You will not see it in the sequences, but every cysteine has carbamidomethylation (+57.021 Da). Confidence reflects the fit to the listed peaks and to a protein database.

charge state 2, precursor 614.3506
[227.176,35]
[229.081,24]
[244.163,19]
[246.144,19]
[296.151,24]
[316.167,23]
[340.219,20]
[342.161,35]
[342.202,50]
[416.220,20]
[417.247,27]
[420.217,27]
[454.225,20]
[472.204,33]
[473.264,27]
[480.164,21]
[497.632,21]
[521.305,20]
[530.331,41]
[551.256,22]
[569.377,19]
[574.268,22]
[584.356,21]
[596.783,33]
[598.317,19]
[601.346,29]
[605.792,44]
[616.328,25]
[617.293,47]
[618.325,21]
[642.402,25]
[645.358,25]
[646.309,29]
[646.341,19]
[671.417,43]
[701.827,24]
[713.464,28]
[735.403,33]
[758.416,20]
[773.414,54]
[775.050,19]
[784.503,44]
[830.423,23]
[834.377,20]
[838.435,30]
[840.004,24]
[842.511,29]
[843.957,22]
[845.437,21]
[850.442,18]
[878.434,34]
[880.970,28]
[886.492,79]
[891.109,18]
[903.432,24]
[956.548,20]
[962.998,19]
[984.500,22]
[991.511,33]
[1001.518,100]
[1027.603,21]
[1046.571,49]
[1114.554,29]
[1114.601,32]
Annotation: 417.247 -> y3 +LER | 530.331 -> y4 +I | 645.358 -> y5 +D | 773.414 -> y6 +Q | 886.492 -> y7 +L | 1001.518 -> y8 +D | 1114.601 -> y9 +I | 227.176 -> b2 +LI | 342.202 -> b3 +D | 984.500 -> y8-NH3 | 472.204 -> int. DLQD
Call: LIDLQDILER
Reliability: firm
Runners-up: n/a
Modifications: none
Chemical formula: C54H94N14O18
Error: -0.3 ppm
Intensity explained: 27%
Bonds covered: 7 of 9
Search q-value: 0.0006
Stretches of unproven order: L8-R10

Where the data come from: Source species: Arabidopsis thaliana. Conditions of this sample: extract: IgG bead affinity purification, in-gel tryptic digest. The peptides come from proteins digested with trypsin. The experiment used maXis as its mass spectrometer.